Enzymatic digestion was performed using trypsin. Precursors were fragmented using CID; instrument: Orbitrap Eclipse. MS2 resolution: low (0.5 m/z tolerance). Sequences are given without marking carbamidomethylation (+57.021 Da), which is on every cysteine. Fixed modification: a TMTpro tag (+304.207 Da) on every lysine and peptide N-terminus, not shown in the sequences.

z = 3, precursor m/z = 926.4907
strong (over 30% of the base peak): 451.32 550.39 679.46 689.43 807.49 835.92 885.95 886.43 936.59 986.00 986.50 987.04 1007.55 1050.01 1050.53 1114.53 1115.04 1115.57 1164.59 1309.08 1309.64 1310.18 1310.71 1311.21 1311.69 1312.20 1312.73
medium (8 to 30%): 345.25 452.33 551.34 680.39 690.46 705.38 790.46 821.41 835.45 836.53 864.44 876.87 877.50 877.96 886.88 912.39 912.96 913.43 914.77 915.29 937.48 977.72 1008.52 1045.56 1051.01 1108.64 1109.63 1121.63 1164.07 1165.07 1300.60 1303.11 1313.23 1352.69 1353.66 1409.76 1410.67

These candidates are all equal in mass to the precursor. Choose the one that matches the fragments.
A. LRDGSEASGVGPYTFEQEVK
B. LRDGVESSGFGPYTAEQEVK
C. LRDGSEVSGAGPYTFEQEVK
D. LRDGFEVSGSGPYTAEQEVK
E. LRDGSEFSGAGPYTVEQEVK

LRDGFEVSGSGPYTAEQEVK (D).

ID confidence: near certain
Peaks accounted for: b(3)++ = 345.25 | y(1) = 451.32 | y(1) iso1 = 452.33 | y(2) = 550.39 | y(2) iso1 = 551.34 | y(3) = 679.46 | y(3) iso1 = 680.39 | b(3) = 689.43 | b(3) iso1 = 690.46 | b(11)++ = 705.38 | y(4)-NH3 = 790.46 | y(4) = 807.49 | b(13)++ = 835.92 | b(14)++ = 886.43 | b(15)-NH3++ or b(15)-H2O++ = 912.96 | y(5) = 936.59 | y(5) iso1 = 937.48 | b(16)++ = 986.00 | y(6) = 1007.55 | y(6) iso1 = 1008.52 | b(17)++ = 1050.01 | y(7) = 1108.64 | y(7) iso1 = 1109.63 | b(18)++ = 1115.04 | b(7) = 1121.63 | b(19)++ = 1164.07 | b(10) = 1352.69 | b(10) iso1 = 1353.66 | b(11) = 1409.76 | b(11) iso1 = 1410.67